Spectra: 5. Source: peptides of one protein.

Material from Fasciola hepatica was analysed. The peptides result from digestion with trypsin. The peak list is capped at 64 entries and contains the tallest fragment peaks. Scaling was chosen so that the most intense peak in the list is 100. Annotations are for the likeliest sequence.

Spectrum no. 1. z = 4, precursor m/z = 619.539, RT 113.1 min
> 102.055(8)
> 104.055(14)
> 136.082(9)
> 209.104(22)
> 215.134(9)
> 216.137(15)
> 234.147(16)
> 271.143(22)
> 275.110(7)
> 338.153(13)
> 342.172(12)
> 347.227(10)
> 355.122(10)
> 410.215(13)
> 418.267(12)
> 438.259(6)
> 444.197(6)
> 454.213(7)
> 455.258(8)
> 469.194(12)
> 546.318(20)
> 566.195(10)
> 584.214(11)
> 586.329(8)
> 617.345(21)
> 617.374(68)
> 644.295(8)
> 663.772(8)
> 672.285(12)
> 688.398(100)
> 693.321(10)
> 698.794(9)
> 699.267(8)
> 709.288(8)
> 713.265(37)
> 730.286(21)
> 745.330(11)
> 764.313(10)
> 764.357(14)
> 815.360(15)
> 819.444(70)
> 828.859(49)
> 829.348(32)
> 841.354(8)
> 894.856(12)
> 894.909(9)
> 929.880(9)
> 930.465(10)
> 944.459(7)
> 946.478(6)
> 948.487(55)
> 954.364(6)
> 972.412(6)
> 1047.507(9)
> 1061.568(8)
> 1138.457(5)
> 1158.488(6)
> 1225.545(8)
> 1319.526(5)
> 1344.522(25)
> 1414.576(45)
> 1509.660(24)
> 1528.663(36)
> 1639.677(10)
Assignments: y2 = 234.147, y3 = 347.227, y4 = 418.267, y5 = 546.318, y7 = 688.398, y8 = 819.444, y9 = 948.487, y10 = 1061.568, y17^2 = 946.478, b2 = 209.104, b4 = 469.194, b5 = 584.214, b6 = 713.265, b7 = 841.354, b12 = 1414.576, b14^2 = 828.859, b16^2 = 929.880, y2-H2O = 216.137, y9-H2O = 930.465, b5-H2O = 566.195, b8-H2O = 954.364, b12-H2O^2 = 698.794, b12-NH3^2 = 699.267, b13-H2O = 1509.660, b14-NH3 = 1639.677, AAQ internal = 271.143, imm(E) = 102.055, imm(M) = 104.055
Likeliest peptide: HAEMDEKMQQDALEMAAQALSK
Estimated probability: 99%

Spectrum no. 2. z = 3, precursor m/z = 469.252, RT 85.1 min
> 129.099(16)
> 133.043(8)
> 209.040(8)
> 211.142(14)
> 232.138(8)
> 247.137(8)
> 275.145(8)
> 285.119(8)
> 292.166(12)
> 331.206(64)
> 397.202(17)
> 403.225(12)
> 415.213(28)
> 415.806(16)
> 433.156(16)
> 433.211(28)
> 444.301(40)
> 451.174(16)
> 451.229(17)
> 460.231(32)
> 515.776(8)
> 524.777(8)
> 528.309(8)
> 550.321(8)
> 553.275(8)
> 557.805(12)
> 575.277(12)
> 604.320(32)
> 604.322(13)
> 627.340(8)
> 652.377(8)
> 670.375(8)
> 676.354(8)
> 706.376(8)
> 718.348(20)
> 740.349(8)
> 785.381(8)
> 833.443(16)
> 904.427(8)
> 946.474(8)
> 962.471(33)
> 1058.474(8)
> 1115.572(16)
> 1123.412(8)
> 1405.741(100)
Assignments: y2 = 232.138, y3 = 331.206, y4 = 444.301, y5 = 604.322, y9^2 = 557.805, b2 = 292.166, b7 = 962.471, b5-H2O = 670.375, parent = 1405.741, imm(C(cam)) = 133.043
Likeliest peptide: YKPIWNC[Carbamidomethyl]IVGR
Estimated probability: 99%

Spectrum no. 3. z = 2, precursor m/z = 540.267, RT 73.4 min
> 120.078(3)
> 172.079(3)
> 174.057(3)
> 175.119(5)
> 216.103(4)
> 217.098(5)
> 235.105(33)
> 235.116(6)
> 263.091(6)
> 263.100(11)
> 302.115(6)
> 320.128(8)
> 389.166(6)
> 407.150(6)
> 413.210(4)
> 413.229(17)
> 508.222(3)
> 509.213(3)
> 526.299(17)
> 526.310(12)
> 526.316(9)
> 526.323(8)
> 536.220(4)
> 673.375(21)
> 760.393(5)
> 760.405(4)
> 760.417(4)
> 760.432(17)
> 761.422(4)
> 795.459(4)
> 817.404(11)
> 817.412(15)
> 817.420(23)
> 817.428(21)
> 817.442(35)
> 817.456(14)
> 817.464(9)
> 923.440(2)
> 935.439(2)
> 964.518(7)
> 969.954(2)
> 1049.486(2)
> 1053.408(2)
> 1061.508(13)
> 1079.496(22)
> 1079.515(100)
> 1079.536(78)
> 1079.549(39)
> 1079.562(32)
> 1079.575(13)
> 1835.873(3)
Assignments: y1 = 175.119, y3 = 413.229, y4 = 526.310, y5 = 673.375, y6 = 760.405, y7 = 817.428, y8 = 964.518, b2 = 263.100, b3 = 320.128, b4 = 407.150, b3-H2O = 302.115, b5-H2O = 536.220, a2 = 235.105
Likeliest peptide: DFGSFITHR
Estimated probability: 99%

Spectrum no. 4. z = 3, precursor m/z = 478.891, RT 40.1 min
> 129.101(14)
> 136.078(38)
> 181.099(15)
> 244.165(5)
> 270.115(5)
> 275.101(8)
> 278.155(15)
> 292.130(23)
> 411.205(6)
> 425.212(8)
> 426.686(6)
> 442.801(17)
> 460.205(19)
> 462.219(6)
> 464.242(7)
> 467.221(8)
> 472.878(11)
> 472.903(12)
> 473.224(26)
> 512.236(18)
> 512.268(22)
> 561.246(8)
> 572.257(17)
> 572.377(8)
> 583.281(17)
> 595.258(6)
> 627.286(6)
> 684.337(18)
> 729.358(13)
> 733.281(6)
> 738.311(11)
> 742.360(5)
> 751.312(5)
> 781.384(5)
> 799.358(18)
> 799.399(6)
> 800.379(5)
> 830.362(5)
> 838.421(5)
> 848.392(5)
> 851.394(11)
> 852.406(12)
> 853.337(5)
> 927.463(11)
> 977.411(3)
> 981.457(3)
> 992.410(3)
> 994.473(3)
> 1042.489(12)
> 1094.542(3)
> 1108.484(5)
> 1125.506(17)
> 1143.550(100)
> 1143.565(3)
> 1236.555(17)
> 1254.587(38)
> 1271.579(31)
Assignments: y2 = 278.155, y5 = 583.281, y6 = 684.337, y7 = 799.358, y8 = 927.463, y8^2 = 464.242, y9 = 1042.489, y10 = 1143.550, y11 = 1271.579, b2 = 292.130, b6 = 751.312, b7^2 = 426.686, y1-H2O = 129.101, y10-H2O = 1125.506, y11-NH3 = 1254.587, y11-H2O^2 = 627.286, b2-NH3 = 275.101, parent-H2O^3 = 472.878, parent-NH3^3 = 473.224, TDKD internal = 460.205, imm(Y) = 136.078
Likeliest peptide: YQTDKDTASFMK
Estimated probability: 99%

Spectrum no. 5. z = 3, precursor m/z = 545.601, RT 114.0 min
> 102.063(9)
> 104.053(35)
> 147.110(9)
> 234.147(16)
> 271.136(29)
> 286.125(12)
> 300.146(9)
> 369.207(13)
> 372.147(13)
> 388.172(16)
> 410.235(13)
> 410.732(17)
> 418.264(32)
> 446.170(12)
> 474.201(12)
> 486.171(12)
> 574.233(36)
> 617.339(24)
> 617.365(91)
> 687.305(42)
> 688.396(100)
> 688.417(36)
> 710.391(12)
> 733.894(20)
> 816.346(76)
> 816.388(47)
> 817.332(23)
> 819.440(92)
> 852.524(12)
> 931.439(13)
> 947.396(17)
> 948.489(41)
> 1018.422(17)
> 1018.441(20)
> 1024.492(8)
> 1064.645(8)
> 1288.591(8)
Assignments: y1 = 147.110, y2 = 234.147, y4 = 418.264, y6 = 617.365, y7 = 688.396, y8 = 819.440, y9 = 948.489, b3 = 388.172, b5 = 574.233, b6 = 687.305, b7 = 816.346, b8 = 947.396, b9 = 1018.441, b12 = 1288.591, y9-NH3 = 931.439, b4-NH3 = 486.171, imm(M) = 104.053
Likeliest peptide: MQQDALEMAAQALSK
Estimated probability: 99%

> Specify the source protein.
Dynein light chain (D915_007943, A0A2H1C3P0).

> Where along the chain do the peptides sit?
HAEMDEKMQQDALEMAAQALSK (17-38), MQQDALEMAAQALSK (24-38), YQTDKDTASFMK (39-50), YKPIWNCIVGR (57-67), DFGSFITHR (68-76).

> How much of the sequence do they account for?
54 out of 96 residues (56%).